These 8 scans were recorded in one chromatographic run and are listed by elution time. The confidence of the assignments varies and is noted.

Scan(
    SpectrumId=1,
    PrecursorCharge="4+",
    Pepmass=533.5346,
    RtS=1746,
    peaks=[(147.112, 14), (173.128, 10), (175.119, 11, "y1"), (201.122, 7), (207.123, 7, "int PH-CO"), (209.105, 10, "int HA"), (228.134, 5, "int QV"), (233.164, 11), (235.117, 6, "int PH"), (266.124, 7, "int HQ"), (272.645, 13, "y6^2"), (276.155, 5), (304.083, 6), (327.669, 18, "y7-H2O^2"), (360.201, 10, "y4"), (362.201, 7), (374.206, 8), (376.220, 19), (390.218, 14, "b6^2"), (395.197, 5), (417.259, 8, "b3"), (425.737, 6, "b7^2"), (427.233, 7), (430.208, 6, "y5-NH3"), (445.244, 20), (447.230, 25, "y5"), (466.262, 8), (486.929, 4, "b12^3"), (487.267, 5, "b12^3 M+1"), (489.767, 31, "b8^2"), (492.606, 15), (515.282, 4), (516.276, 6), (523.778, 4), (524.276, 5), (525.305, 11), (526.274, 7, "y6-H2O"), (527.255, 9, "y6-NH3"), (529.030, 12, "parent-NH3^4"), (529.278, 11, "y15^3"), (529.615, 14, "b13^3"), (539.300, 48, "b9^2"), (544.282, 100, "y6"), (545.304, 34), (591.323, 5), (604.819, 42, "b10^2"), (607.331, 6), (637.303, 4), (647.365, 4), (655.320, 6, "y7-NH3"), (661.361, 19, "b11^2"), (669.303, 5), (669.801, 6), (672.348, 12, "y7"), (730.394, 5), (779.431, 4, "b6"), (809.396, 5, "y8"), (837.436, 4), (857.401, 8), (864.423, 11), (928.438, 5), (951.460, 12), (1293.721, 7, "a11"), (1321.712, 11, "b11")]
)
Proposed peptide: RFIQPHAQVMIHQPSGGAR picked at isotope +1
Conf.: 99%
Elemental formula: C93H148N32O24S

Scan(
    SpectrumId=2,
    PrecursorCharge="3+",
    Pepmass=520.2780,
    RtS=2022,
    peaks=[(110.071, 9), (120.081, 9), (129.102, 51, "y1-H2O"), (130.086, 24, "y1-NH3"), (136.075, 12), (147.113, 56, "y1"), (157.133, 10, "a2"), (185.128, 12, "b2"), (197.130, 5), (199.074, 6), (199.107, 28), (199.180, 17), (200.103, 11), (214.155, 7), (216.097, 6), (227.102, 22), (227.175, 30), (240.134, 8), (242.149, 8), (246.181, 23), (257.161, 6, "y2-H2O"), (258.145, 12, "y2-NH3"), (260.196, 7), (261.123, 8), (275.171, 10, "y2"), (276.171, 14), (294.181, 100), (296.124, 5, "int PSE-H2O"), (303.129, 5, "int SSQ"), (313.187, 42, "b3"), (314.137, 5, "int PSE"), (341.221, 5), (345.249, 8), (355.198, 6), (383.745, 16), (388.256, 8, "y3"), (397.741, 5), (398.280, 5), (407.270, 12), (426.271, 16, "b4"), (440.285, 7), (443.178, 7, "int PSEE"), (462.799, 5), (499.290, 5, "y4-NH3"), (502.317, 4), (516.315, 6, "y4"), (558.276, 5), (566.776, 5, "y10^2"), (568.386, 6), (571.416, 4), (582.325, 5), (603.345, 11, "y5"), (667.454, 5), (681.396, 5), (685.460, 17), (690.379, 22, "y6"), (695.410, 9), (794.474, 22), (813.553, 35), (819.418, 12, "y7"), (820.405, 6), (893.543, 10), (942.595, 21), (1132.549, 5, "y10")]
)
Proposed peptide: IAQLPSEESSQIQK picked at isotope +1
Conf.: 99%
Elemental formula: C66H112N18O25

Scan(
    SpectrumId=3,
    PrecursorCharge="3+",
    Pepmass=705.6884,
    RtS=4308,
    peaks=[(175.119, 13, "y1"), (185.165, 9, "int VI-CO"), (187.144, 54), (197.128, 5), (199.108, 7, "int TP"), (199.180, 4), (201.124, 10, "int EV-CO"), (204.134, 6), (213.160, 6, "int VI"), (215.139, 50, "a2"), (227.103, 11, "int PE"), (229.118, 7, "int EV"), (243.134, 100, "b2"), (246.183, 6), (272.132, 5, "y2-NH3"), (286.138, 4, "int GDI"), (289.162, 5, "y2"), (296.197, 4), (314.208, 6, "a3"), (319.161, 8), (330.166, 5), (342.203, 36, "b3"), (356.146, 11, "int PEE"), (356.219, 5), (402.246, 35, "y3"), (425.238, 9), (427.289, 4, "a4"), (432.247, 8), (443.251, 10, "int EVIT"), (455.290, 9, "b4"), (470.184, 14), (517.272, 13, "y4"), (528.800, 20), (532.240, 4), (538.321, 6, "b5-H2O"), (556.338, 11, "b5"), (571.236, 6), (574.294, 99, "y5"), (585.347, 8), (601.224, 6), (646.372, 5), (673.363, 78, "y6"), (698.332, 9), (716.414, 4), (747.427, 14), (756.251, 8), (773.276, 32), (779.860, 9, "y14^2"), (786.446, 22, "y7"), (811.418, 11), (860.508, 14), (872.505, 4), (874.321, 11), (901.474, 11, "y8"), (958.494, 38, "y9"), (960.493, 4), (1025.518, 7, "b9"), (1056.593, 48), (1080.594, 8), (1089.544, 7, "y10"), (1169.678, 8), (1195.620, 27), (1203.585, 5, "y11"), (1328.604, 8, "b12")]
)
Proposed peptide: LEVITPEENMGDIVGDLNR picked at isotope +1
Conf.: 50%
Alternatives: IEVITPEENMGDIVGDLNR picked at isotope +1 50%
Mass alone cannot separate the I and L versions.

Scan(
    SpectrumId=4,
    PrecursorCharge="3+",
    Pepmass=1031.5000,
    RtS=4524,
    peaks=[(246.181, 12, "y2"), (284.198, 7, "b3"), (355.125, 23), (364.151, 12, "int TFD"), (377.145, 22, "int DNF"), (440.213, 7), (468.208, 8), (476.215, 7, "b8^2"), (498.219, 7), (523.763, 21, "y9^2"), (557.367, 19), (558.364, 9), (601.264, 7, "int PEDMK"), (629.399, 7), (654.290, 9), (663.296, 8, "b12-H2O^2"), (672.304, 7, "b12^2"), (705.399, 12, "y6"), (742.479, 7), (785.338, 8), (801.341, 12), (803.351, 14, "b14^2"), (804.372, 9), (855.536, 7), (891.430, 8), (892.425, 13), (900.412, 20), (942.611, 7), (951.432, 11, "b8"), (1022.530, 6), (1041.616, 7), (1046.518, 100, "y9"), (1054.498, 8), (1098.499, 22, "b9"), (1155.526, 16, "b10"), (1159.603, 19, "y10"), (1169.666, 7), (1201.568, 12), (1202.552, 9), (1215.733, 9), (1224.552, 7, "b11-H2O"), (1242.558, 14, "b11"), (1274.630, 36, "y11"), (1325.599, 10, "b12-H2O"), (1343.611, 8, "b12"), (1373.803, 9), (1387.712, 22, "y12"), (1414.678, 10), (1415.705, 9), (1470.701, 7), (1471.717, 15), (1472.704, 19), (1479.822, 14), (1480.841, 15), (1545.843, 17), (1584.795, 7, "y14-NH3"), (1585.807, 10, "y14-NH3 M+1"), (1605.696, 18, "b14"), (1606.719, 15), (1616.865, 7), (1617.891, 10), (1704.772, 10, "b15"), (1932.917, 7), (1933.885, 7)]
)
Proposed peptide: AIVWHDDNFGSTFDVIDIPEDMKAEVK picked at isotope +1
Conf.: 99%
Elemental formula: C139H207N33O45S | Source protein: Elongation factor G (fusA, A0A1H4N8W1)

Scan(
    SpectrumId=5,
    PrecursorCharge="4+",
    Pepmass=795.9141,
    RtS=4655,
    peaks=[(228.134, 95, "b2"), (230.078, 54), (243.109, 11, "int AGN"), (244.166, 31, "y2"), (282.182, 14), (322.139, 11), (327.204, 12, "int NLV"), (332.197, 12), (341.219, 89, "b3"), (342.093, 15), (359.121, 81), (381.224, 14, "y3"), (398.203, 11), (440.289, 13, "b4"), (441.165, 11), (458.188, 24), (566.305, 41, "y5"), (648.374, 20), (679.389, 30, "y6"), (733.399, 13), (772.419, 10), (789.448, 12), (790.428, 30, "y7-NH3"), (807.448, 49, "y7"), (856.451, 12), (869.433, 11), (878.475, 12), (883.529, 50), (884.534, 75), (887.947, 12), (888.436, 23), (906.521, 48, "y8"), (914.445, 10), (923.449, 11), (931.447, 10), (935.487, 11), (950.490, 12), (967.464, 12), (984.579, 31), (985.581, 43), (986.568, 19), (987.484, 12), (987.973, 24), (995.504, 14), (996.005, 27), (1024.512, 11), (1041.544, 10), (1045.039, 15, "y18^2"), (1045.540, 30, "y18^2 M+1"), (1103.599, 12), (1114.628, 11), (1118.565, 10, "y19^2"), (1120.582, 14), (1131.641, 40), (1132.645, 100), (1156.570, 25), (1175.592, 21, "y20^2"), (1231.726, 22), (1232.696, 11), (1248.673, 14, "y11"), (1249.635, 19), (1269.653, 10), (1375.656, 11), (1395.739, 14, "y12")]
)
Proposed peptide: NLIVAGNFNM[+15.9949]TNVHELFDNLVQLGQHPK picked at isotope +2
Conf.: 95%
Elemental formula: C141H220N40O42S | Source protein: Amidophosphoribosyltransferase (SAMN05192540_0989, A0A1H4KL89)

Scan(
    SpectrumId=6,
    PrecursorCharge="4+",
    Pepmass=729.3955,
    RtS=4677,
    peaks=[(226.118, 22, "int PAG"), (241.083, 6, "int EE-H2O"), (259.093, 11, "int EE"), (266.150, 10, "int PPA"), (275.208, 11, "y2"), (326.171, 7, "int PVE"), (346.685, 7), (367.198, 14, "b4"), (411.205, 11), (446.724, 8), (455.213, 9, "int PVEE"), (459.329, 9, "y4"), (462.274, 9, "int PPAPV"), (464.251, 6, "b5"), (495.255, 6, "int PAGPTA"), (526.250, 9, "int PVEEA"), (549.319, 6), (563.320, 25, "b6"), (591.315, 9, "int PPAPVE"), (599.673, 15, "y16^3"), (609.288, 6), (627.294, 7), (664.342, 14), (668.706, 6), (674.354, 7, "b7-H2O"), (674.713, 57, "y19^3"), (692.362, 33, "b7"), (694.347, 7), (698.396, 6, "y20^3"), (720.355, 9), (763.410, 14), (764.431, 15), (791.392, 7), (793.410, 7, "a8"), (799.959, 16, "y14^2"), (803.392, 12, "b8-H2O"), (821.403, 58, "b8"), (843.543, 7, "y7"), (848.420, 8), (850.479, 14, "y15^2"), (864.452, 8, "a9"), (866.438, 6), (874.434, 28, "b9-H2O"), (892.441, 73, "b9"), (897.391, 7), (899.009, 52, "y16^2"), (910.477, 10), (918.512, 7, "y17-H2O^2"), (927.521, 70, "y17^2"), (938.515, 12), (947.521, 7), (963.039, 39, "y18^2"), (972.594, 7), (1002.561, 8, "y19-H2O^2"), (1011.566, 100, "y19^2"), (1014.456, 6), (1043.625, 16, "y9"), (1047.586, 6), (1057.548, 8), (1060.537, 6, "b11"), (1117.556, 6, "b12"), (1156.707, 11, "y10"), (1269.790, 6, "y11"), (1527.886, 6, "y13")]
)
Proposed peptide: TPPAPVEEAPAGPTAEELLAEIRDALKK picked at isotope +1
Conf.: 70%
Alternatives: PTPAPVEEAPAGPTAEELLAEIRDALKK picked at isotope +1 25%
These differ by one swap of neighbours.

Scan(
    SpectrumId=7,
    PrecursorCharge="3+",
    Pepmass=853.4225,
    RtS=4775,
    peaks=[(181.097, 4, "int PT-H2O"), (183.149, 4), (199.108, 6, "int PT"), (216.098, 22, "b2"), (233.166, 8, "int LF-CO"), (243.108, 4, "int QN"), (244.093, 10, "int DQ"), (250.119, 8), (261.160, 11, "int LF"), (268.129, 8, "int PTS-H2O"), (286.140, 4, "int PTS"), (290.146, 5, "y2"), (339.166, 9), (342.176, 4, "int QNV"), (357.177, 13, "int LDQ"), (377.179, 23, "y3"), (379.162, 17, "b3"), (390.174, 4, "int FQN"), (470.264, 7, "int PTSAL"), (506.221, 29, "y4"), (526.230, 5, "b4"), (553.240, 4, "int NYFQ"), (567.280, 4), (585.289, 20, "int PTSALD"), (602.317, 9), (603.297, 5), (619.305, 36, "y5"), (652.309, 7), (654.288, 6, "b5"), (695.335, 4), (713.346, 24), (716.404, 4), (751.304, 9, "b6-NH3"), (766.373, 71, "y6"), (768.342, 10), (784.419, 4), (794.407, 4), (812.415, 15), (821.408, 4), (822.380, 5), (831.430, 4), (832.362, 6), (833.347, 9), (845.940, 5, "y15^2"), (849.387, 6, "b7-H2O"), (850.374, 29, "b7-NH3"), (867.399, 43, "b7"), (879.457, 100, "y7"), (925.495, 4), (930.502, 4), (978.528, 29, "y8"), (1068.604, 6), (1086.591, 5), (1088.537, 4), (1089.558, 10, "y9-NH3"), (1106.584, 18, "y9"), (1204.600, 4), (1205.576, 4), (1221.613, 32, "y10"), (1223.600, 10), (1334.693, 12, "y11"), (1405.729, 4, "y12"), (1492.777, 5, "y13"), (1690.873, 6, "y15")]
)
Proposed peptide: TNYFQNVPTSALDQVLFLESDR picked at isotope +1
Conf.: 99%
Elemental formula: C114H173N29O38

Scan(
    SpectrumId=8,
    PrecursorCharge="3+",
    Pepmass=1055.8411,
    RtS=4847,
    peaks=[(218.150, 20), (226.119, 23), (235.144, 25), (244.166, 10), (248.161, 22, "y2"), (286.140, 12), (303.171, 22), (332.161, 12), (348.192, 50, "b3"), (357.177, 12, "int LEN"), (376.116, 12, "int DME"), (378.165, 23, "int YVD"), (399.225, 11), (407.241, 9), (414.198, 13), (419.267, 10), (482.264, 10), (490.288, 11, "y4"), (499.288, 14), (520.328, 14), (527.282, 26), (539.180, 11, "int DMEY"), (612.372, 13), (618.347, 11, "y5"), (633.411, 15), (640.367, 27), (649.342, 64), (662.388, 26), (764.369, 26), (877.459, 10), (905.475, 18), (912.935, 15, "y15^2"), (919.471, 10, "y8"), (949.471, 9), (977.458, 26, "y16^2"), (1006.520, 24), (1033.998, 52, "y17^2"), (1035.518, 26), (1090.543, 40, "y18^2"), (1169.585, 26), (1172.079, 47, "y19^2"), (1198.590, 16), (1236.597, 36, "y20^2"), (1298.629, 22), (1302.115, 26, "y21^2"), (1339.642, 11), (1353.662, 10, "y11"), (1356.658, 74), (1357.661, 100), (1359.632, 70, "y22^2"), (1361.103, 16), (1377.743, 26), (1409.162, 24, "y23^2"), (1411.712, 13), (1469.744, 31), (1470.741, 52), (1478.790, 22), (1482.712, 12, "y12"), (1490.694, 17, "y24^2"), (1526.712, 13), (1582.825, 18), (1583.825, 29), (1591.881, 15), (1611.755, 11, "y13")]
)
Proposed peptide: IAYVDMEYILENVEEYRDATEQLETK picked at isotope +1
Conf.: 99%
Elemental formula: C139H214N32O50S

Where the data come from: Taxonomy: Maribacter sp. MAR_2009_72. Experimental condition: strain: MAR_2009_72 (DSM 29384); material: cells; medium: HaHa_100V with 0.3 g/L casamino acids; treatment: galactose; dose: 2 g/L; time: harvest at OD600 0.25. The proteins had been digested by trypsin. Acquisition: HCD on Q Exactive HF.